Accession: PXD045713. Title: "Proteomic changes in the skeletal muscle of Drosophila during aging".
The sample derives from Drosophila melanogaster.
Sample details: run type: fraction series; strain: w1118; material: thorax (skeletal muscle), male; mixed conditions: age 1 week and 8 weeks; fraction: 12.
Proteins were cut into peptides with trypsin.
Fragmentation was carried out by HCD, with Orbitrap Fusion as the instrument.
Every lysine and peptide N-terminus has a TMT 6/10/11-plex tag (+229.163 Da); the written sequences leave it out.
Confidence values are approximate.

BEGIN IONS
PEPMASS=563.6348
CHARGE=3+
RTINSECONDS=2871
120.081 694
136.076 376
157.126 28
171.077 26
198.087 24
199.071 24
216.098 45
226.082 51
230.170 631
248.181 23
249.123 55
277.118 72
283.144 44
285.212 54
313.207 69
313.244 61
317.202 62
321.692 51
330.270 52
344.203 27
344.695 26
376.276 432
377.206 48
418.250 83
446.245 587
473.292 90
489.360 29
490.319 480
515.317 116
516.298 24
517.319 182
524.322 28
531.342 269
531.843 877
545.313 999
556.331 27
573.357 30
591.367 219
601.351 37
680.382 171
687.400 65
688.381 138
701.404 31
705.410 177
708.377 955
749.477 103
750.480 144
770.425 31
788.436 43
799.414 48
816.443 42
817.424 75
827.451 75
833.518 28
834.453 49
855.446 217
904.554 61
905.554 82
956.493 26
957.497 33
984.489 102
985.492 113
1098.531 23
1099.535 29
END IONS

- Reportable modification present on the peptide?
  No modification to report.

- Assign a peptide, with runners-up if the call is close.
  #1 SEVYFENTNK, probability 0.99

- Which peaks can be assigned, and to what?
  545.31 b3 | 708.38 b4 | 120.08 immonium F | 230.17 tag ion | 446.25 b2 | 490.32 y2 | 376.28 y1 | 136.08 immonium Y | 591.37 y3 | 855.45 b5 | 517.32 a3 | 705.41 y4 | 680.38 a4 | 688.38 y4-NH3 | 985.49 b6 isotope | 984.49 b6 | 473.29 y2-NH3 | 418.25 a2 | 827.45 a5 | 817.42 y5-NH3 | 277.12 internal FE | 687.40 y4-H2O | 317.20 b1 | 249.12 internal FE-CO | 834.45 y5 | 216.10 internal NT | 816.44 y5-H2O | 573.36 y3-H2O | 1099.54 b7 isotope | 344.20 y4-H2O++ | 344.70 y4-NH3++ | 956.49 a6 | 198.09 internal NT-H2O | 1098.53 b7

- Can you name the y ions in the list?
  y1, y2, y3, y4 and y5.